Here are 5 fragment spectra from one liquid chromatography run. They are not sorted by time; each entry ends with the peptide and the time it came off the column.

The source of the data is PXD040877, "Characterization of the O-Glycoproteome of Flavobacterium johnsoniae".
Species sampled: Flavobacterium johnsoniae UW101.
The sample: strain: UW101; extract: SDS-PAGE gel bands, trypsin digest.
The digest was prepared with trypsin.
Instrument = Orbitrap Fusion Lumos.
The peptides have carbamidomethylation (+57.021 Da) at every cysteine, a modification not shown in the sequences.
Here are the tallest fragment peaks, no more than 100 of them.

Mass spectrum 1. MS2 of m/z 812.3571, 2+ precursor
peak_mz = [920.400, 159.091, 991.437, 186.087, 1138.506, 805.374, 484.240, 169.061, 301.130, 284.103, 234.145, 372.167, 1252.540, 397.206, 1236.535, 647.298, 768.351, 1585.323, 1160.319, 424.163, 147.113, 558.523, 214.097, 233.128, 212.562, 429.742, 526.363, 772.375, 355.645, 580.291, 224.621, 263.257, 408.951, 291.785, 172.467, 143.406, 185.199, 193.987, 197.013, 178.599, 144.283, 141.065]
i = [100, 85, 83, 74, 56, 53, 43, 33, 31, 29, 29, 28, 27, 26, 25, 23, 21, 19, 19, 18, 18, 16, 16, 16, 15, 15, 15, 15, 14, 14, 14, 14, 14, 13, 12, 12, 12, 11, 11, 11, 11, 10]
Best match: GQWNFAN(deam)GTYSYSK (confident)
Peak assignments: 147.11 y1; 159.09 W immonium; 169.06 b2-NH3; 186.09 b2; 234.15 y2; 301.13 WN internal; 372.17 b3; 397.21 y3; 484.24 y4; 647.30 y5; 805.37 y7; 920.40 y8; 991.44 y9; 1138.51 y10; 1252.54 y11
Retention time: 33.9 min

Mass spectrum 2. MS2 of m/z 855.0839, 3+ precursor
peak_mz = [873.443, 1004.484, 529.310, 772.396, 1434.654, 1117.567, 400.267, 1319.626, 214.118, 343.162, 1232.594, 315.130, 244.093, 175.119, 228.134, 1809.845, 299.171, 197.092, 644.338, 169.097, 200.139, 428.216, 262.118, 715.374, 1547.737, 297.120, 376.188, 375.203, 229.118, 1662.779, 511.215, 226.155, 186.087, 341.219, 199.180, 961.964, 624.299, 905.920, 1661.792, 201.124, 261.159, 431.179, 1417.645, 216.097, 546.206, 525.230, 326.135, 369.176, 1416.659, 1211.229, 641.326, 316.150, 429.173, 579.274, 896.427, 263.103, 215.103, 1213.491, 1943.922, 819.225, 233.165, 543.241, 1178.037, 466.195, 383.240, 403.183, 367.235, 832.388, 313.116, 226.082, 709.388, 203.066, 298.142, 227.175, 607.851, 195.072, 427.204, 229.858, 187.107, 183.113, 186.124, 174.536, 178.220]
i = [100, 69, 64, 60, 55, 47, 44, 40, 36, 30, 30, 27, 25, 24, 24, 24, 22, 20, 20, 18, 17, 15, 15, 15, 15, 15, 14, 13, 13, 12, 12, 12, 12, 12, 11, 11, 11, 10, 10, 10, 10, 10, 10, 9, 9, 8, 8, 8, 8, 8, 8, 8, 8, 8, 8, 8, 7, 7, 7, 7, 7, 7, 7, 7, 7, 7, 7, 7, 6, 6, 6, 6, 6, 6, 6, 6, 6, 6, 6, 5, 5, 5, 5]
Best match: VNEANLIFN(deam)IDSDLMTGADEPKR (fairly confident)
Peak assignments: 175.12 y1; 186.09 AN internal; 186.12 a2; 197.09 b2-NH3; 199.18 LI-CO internal; 200.14 NL-CO internal; 201.12 N(deam)I-CO internal; 203.07 DS internal; 214.12 b2; 216.10 NE-CO internal; 226.08 NE-H2O internal; 226.16 PK internal; 227.18 LI internal; 228.13 NL internal; 229.12 N(deam)I internal; 233.17 IF-CO internal; 244.09 NE internal; 261.16 IF internal; 263.10 FN(deam) internal; 297.12 NEA-H2O internal; 298.14 IDS-H2O internal; 299.17 ANL internal; 315.13 NEA internal; 316.15 IDS internal; 326.14 b3-NH3; 341.22 NLI internal; 343.16 b3; 376.19 IFN(deam) internal; 383.24 y3-NH3; 400.27 y3; 428.22 y8-H2O++; 429.17 NEAN internal; 431.18 N(deam)IDS internal; 511.22 b5-NH3; 529.31 y4; 624.30 b6-NH3; 641.33 b6; 644.34 y5; 715.37 y6; 772.40 y7; 873.44 y8; 961.96 y17++; 1004.48 y9; 1117.57 y10; 1232.59 y11; 1319.63 y12; 1434.65 y13; 1547.74 y14; 1662.78 y15; 1809.85 y16
Retention time: 44.8 min

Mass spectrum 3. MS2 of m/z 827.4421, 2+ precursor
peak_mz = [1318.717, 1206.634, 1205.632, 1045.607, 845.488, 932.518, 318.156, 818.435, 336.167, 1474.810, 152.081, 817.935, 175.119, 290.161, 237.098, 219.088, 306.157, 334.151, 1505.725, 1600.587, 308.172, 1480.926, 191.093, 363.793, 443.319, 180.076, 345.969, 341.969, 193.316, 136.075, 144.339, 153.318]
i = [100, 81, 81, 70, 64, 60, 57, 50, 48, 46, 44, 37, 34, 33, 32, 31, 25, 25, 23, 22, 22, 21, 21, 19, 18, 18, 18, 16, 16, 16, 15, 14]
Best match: (ac)-HGVLCISPLLEAFR (fairly confident)
Peak assignments: 152.08 a1; 175.12 y1; 180.08 b1; 219.09 b2-H2O; 237.10 b2; 308.17 a3; 318.16 b3-H2O; 336.17 b3; 818.44 precursor-H2O++; 845.49 y7; 932.52 y8; 1045.61 y9; 1205.63 y10; 1206.63 y10 13C; 1318.72 y11; 1474.81 y13
Retention time: 48.3 min

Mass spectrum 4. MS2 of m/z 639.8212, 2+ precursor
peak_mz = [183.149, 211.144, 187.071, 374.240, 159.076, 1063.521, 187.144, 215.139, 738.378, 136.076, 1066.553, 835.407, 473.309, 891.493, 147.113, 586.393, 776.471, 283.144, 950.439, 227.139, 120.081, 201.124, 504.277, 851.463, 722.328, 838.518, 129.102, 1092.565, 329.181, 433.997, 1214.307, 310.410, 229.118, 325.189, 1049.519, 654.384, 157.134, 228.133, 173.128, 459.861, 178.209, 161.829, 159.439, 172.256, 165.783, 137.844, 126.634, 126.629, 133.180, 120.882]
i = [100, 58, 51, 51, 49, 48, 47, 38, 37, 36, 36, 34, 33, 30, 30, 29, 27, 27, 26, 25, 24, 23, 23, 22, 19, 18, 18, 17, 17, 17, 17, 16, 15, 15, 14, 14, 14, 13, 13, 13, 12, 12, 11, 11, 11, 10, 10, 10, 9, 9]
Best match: DASNDW(kyn)LVNLK (fairly confident)
Peak assignments: 129.10 y1-H2O; 147.11 y1; 159.08 a2; 187.07 b2; 374.24 y3; 473.31 y4; 586.39 y5; 776.47 y6; 891.49 y7; 1092.57 y9
Retention time: 38.2 min

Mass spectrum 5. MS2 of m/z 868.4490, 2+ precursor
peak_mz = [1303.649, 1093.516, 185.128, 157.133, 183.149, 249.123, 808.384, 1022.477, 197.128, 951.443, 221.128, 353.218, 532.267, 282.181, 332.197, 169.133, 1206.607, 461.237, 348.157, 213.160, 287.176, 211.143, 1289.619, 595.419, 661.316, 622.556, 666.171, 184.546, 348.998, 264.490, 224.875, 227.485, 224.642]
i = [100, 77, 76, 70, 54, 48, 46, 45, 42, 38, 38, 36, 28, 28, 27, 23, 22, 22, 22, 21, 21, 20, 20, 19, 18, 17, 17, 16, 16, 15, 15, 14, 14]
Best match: AIFTPIAAE(me)FEANEAK (fairly confident)
Peak assignments: 157.13 a2; 183.15 PI-CO internal; 185.13 b2; 211.14 PI internal; 221.13 FT-CO internal; 249.12 FT internal; 282.18 PIA internal; 332.20 b3; 348.16 FEA internal; 353.22 PIAA internal; 461.24 y4; 532.27 y5; 661.32 y6; 808.38 y7; 951.44 y8; 1022.48 y9; 1093.52 y10; 1206.61 y11; 1303.65 y12
Retention time: 44.1 min